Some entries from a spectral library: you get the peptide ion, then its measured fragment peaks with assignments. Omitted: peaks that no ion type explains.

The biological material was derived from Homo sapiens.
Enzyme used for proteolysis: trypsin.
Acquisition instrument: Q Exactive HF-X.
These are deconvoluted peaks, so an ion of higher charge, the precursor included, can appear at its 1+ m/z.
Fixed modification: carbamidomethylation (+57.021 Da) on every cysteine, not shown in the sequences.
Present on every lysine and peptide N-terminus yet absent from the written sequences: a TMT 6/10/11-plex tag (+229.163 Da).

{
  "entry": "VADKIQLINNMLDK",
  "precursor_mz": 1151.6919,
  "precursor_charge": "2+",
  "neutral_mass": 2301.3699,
  "peak_list": [[230.171, 999, "intact tag"], [301.245, 83, "a1"], [329.240, 122, "b1"], [376.277, 603, "y1"], [400.277, 55, "b2"], [491.304, 112, "y2"], [515.304, 350, "b3"], [604.389, 74, "y3"], [735.430, 45, "y4"], [849.474, 41, "y5"], [872.563, 120, "b4"], [957.653, 38, "a5"], [963.516, 85, "y6"], [985.648, 86, "b5"], [1076.601, 51, "y7"], [1113.706, 163, "b6"], [1189.683, 39, "y8"], [1226.791, 119, "b7"], [1317.743, 50, "y9"], [1339.874, 82, "b8"], [1453.917, 52, "b9"], [1567.961, 93, "b10"], [1788.088, 140, "y11"], [1927.111, 57, "b13"], [1974.151, 42, "y13"], [2302.385, 503, "prec"]]
}
Assignment confidence: 0.99